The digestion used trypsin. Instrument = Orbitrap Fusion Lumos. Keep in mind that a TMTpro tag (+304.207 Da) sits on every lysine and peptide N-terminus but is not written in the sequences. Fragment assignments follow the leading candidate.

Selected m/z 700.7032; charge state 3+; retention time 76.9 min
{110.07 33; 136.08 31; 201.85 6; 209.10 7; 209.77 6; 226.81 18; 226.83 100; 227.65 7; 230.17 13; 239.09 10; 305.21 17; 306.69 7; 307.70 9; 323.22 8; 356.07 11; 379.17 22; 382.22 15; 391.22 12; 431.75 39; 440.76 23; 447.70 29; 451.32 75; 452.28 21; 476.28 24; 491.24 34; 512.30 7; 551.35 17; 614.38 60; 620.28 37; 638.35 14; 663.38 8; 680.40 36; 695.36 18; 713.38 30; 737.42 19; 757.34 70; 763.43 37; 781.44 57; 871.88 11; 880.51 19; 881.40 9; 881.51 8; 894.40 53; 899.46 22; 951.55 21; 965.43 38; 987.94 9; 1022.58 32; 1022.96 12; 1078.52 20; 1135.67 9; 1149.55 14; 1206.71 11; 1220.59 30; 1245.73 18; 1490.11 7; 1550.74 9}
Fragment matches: {"491.24": "y5", "620.28": "y6 +E", "757.34": "y7 +H", "379.17": "y7++", "894.40": "y8 +H", "447.70": "y8++", "965.43": "y9 +A", "1078.52": "y10 +L", "1149.55": "y11 +A", "1220.59": "y12 +A", "452.28": "b1 +F", "551.35": "b2 +V", "680.40": "b3 +E", "781.44": "b4 +T", "880.51": "b5 +V", "951.55": "b6 +A", "1022.58": "b7 +A", "1135.67": "b8 +L", "1206.71": "b9 +A", "899.46": "b14++", "763.43": "b4-H2O", "663.38": "b10-H2O++", "209.10": "AH internal", "110.07": "imm(H)", "305.21": "tag ion"}
Best match: FVETVAALAHHEGMGAR [0.99]
PTMs: only the fixed ones
Calculated monoisotopic mass: 2099.0907 Da
Backbone bonds with an ion: 13 of 16
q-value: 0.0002
Precursor neutral mass: 2099.088 Da
Order not fixed by the main ion series: G13-M14, G15-R17